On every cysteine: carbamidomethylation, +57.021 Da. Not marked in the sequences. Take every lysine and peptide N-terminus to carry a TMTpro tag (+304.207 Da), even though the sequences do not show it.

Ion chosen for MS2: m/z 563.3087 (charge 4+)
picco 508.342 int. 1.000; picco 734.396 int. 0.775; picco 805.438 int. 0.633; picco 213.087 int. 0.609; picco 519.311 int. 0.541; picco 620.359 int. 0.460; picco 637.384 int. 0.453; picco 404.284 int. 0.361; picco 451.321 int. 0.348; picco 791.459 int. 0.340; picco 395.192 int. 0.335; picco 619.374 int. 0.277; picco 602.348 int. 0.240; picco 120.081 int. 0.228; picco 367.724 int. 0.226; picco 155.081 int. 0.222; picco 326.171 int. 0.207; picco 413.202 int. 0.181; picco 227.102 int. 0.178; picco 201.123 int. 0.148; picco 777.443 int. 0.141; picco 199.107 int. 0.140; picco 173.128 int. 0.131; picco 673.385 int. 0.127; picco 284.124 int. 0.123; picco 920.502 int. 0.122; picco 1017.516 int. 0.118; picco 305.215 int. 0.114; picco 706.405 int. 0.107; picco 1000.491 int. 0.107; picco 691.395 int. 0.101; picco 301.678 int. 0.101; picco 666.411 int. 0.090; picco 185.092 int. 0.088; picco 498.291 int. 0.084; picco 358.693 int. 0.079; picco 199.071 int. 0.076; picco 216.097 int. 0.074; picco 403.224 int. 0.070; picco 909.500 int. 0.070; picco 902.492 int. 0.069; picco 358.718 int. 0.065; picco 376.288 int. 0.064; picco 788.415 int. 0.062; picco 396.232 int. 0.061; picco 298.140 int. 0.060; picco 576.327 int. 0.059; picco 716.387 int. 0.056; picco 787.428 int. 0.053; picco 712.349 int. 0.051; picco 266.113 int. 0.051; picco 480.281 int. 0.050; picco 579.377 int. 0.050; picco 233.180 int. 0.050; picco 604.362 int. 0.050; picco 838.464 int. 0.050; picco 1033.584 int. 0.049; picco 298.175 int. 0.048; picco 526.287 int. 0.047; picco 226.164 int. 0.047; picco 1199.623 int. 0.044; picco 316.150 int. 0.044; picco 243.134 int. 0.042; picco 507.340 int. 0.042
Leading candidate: VDTNAPDLSLEGPEGK [0.99]
Mods: only the fixed ones
Calculated monoisotopic mass: 2249.2036 Da
Explained intensity: 83%
Cleavages seen: 14 of 15
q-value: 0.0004
Protein match: Neuroblast differentiation-associated protein AHNAK (AHNAK, Q09666)
Precursor neutral mass: 2249.206 Da
Residues whose order the peaks leave open: L8-S9
Ion assignments:
picco 508.342 int. 1.000 "y2"; picco 734.396 int. 0.775 "b4"; picco 805.438 int. 0.633 "b5"; picco 213.087 int. 0.609 "internal-PD"; picco 519.311 int. 0.541 "b2"; picco 620.359 int. 0.460 "b3"; picco 637.384 int. 0.453 "y3"; picco 404.284 int. 0.361 "b1"; picco 451.321 int. 0.348 "y1"; picco 791.459 int. 0.340 "y5"; picco 395.192 int. 0.335 "?"; picco 619.374 int. 0.277 "y3-H2O"; picco 602.348 int. 0.240 "b3-H2O"; picco 120.081 int. 0.228 "?"; picco 367.724 int. 0.226 "y4^2+"; picco 155.081 int. 0.222 "internal-GP"; picco 326.171 int. 0.207 "internal-PDL"; picco 413.202 int. 0.181 "internal-PDLS"; picco 227.102 int. 0.178 "internal-PE"; picco 201.123 int. 0.148 "internal-LS"; picco 777.443 int. 0.141 "a5"; picco 199.107 int. 0.140 "internal-PE-CO"; picco 173.128 int. 0.131 "internal-LS-CO"; picco 673.385 int. 0.127 "?"; picco 284.124 int. 0.123 "internal-APD"; picco 920.502 int. 0.122 "y6"; picco 1017.516 int. 0.118 "b7"; picco 305.215 int. 0.114 "tag ion"; picco 706.405 int. 0.107 "a4"; picco 1000.491 int. 0.107 "b7-NH3"; picco 691.395 int. 0.101 "?"; picco 301.678 int. 0.101 "?"; picco 666.411 int. 0.090 "?"; picco 185.092 int. 0.088 "internal-PD-CO"; picco 498.291 int. 0.084 "?"; picco 358.693 int. 0.079 "?"; picco 199.071 int. 0.076 "?"; picco 216.097 int. 0.074 "internal-TN"; picco 403.224 int. 0.070 "?"; picco 909.500 int. 0.070 "?"; picco 902.492 int. 0.069 "b6"; picco 358.718 int. 0.065 "y4-H2O^2+"; picco 376.288 int. 0.064 "a1"; picco 788.415 int. 0.062 "b5-NH3"; picco 396.232 int. 0.061 "y5^2+"; picco 298.140 int. 0.060 "internal-DLS-H2O"; picco 576.327 int. 0.059 "?"; picco 716.387 int. 0.056 "b4-H2O"; picco 787.428 int. 0.053 "b5-H2O"; picco 712.349 int. 0.051 "?"; picco 266.113 int. 0.051 "?"; picco 480.281 int. 0.050 "?"; picco 579.377 int. 0.050 "?"; picco 233.180 int. 0.050 "?"; picco 604.362 int. 0.050 "?"; picco 838.464 int. 0.050 "?"; picco 1033.584 int. 0.049 "y7"; picco 298.175 int. 0.048 "?"; picco 526.287 int. 0.047 "internal-PDLSL"; picco 226.164 int. 0.047 "y1^2+"; picco 1199.623 int. 0.044 "b9-H2O"; picco 316.150 int. 0.044 "internal-DLS"; picco 243.134 int. 0.042 "internal-LE"; picco 507.340 int. 0.042 "?"

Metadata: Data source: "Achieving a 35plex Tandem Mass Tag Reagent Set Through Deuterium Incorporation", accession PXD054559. The sample was sourced from Homo sapiens. Sample details: material: cells. The sample was digested using trypsin. Precursor fragmentation: HCD.